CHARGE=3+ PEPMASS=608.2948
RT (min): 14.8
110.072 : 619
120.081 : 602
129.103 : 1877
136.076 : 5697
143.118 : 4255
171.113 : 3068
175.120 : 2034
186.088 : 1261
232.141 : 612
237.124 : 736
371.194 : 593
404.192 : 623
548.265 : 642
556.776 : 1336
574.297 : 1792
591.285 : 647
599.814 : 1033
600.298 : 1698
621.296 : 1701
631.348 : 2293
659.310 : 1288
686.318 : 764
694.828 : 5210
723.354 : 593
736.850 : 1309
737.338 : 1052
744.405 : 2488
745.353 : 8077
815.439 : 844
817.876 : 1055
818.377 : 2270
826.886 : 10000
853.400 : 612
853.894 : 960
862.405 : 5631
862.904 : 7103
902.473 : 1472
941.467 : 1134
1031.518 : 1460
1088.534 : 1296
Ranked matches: {"VAYTFEQHTDYHRR": "99%"}
Modifications: none
Chemical formula: C81H115N25O24
Mass error: +4.3 ppm
Matched intensity: 73%
Cleavages seen: 8 of 13
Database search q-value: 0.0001
Observed mass: 1821.863 Da
Order not shown by the fragments: Q7-D10, Y11-R13
Peak labels:
110.072  imm(H)
120.081  imm(F)
136.076  imm(Y)
143.118  a2
171.113  b2
175.120  y1
548.265  y8-NH3(2+)
556.776  y8(2+)
621.296  y9(2+)
631.348  y4
686.318  y10-NH3(2+)
694.828  y10(2+)
745.353  y11(2+)
817.876  y12-H2O(2+)
818.377  y12-NH3(2+)
826.886  y12(2+)
853.400  y13-H2O(2+)
853.894  y13-NH3(2+)
862.405  y13(2+)
862.904  y13(2+)+i

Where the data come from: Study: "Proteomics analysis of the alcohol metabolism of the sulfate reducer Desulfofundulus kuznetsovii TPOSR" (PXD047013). This one is from Desulfofundulus sp. TPOSR. Recorded for this sample: strain: TPOSR (DSM 110707); genome: GCF_011393055.1; material: cells; treatment: lactate (20 mM) as electron donor; time: mid-exponential phase. The proteins underwent trypsin digestion. Instrument used: Orbitrap Exploris 480. Fragmentation used: HCD.